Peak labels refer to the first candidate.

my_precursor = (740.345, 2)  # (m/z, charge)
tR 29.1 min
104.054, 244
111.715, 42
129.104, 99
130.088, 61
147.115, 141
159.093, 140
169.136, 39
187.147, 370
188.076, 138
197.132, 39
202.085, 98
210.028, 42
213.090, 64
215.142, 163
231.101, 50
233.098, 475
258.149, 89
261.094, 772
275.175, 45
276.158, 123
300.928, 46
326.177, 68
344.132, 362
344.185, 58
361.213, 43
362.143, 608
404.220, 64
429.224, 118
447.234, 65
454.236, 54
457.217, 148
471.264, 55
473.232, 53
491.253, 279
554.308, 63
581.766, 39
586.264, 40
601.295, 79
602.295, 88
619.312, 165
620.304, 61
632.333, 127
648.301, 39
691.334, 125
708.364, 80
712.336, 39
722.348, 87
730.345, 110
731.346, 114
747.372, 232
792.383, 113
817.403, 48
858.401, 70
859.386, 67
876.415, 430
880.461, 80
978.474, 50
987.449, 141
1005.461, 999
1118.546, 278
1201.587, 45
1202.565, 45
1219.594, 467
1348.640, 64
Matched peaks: imm. M at 104.05, y1-H2O at 129.10, y1-NH3 at 130.09, y1 at 147.12, internal-TI-CO at 187.15, internal-TI-H2O at 197.13, internal-ET-H2O at 213.09, internal-TI at 215.14, internal-ET at 231.10, a2 at 233.10, y2-H2O at 258.15, b2 at 261.09, y2 at 276.16, internal-ETI-H2O at 326.18, b3-H2O at 344.13, internal-ETI at 344.19, b3 at 362.14, y3 at 404.22, b4-H2O at 457.22, internal-ETIE at 473.23, y4 at 491.25, b5-H2O at 586.26, y5-H2O at 601.30, y5 at 619.31, y6-NH3 at 730.35, prec-H2O^2+ at 731.35, y6 at 747.37, y7-H2O at 858.40, y7-NH3 at 859.39, y7 at 876.42, y8-H2O at 987.45, y8 at 1005.46, y9 at 1118.55, y10-H2O at 1201.59, y10-NH3 at 1202.57, y10 at 1219.59, y11 at 1348.64
Call: METIEEQQSQEK
Assignment confidence: 0.99
Chemical formula: C59H98N16O26S; Calculated mass: 1478.6559 Da; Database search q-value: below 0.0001; Protein: Cadmium-translocating P-type ATPase (cadA, A0ABS7V426); Protein's organism: Leuconostoc gelidum; Measured neutral mass: 1478.675 Da; Residues the ladder does not order: none

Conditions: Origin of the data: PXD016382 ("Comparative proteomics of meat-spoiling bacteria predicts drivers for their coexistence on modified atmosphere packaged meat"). Enzymatic digestion was performed using trypsin. Note that the data were acquired on Q Exactive HF-X with HCD fragmentation.